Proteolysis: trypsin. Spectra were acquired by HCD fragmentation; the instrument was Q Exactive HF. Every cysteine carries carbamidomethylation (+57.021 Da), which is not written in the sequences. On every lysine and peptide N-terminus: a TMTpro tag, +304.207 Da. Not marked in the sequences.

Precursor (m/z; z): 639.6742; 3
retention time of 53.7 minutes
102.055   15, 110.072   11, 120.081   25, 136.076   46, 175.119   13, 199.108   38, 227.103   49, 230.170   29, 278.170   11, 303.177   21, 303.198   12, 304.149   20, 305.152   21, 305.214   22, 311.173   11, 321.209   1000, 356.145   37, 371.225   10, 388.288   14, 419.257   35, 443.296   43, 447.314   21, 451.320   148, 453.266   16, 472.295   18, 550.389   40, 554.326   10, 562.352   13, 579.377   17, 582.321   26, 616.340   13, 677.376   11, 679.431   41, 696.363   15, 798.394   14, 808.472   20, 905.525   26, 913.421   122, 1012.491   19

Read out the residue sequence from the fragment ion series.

The precursor's neutral mass is 1916.001 Da, given m/z 639.6742 and charge 3+.

From the C-terminus, the y series, with water plus one proton (19.018) as its origin:
y1 451.320: +432.302 = K(+304.21)
y2 550.389: +99.069 = V
y3 679.431: +129.042 = E
y4 808.472: +129.041 = E
y5 905.525: +97.053 = P
Delta (MH+ - last y): 1011.48 = a gap (residues unknown)

Beginning at a proton (1.007), read the b ions from the N-terminus:
b1 419.257: +418.250 = N with the terminal +304.21
b2 582.321: +163.064 = Y
b4 798.394: +216.073 = a gap, perhaps D + T, or E + S
b5 913.421: +115.027 = D
b6 1012.491: +99.070 = V

These singly charged ions give only part of the sequence: NY{216.073}DVPEEVK.

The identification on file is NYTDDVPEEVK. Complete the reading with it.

216.073 = TD (calculated 216.075)
Total: 1916.002 Da calculated, 1916.001 Da from the precursor.

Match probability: 99%
Ions assigned:
102.055,immonium E
136.076,immonium Y
305.214,intact tag
356.145,int(PEE)
419.257,b1
451.320,y1
453.266,y5++
550.389,y2
554.326,a2
582.321,b2
679.431,y3
798.394,b4
808.472,y4
905.525,y5
913.421,b5
1012.491,b6